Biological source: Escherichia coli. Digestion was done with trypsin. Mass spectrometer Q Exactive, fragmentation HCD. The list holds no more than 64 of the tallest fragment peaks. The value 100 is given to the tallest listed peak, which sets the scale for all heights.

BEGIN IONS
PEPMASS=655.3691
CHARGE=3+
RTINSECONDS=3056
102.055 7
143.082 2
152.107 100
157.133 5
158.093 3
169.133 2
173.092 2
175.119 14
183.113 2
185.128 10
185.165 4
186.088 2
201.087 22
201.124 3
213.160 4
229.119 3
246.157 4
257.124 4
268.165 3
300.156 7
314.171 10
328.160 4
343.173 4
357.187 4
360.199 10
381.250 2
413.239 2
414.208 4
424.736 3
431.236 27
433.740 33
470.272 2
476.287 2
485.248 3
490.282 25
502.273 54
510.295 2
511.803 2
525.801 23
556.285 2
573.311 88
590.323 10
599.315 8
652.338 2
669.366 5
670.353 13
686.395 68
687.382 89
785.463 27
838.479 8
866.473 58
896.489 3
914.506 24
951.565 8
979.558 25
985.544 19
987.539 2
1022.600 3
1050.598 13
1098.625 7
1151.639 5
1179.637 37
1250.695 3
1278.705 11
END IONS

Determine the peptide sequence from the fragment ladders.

At charge 3+, a precursor m/z of 655.3691 gives a neutral mass of 1963.085 Da.

Start at 19.018 (water plus a proton) and follow the y series from the C-terminus:
y1 175.119: +156.101 = R
y2 246.157: +71.038 = A
y3 360.199: +114.042 = N
y4 431.236: +71.037 = A
y5 502.273: +71.037 = A
y6 573.311: +71.038 = A
y7 686.395: +113.084 = L/I
y8 785.463: +99.068 = V
y9 914.506: +129.043 = E
y10 985.544: +71.038 = A
y11 1098.625: +113.081 = L/I
What remains between the final y ion and the whole peptide (MH+)? 865.47 = an unread stretch

For the b series, read from the N-terminus and start from a proton (1.007):
b ion 357.187: +356.180 = an unread stretch
b ion 470.272: +113.085 = L/I
b ion 599.315: +129.043 = E
b ion 670.353: +71.038 = A
b ion 866.473: +196.120 = a gap that may be P + V (this step gives no order)
b ion 979.558: +113.085 = L/I
b ion 1050.598: +71.040 = A
b ion 1179.637: +129.039 = E
b ion 1278.705: +99.068 = V

Sequence with mass gaps: [356.180 Da]LEA[196.120 Da]LAEVLAAANAR. L is written for L/I.

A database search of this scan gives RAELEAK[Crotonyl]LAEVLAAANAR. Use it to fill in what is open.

356.180: RAE, 356.181 by calculation
196.120: K[Crotonyl], 196.121 by calculation
Calculated mass 1963.085 Da; observed 1963.085 Da.

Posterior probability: 99%
Interpreted peaks: y1 (175.12) | y2 (246.16) | y3 (360.20) | y4 (431.24) | y5 (502.27) | y6 (573.31) | y7 (686.40) | y8 (785.46) | y9 (914.51) | y10 (985.54) | y11 (1098.63) | b3 (357.19) | b4 (470.27) | b5 (599.32) | b6 (670.35) | b7 (866.47) | b7^2 (433.74) | b8 (979.56) | b8^2 (490.28) | b9 (1050.60) | b9^2 (525.80) | b10 (1179.64) | b10^2 (590.32) | b11 (1278.71) | y1-17 (158.09) | y3-17 (343.17) | y4-17 (414.21) | y5-17 (485.25) | y6-17 (556.29) | y7-17 (669.37) | y9-18 (896.49) | b6-18 (652.34) | b7-18^2 (424.74) | a7 (838.48) | a8 (951.57) | a9 (1022.60) | a10 (1151.64) | int. AA (143.08) | int. LA-28 (157.13) | int. AE-28 (173.09) | int. LA (185.13) | int. VL-28 (185.17) | int. AN (186.09) | int. AE (201.09) | int. EV-28 (201.12) | int. VL (213.16) | int. EV (229.12) | int. AAN (257.12) | int. AK[Crotonyl] (268.17) | int. AEV (300.16) | int. AEL (314.17) | int. AAAN (328.16) | int. AK[Crotonyl]L (381.25) | int. LAEV (413.24) | int. LEAK[Crotonyl] (510.30) | Imm-E (102.06)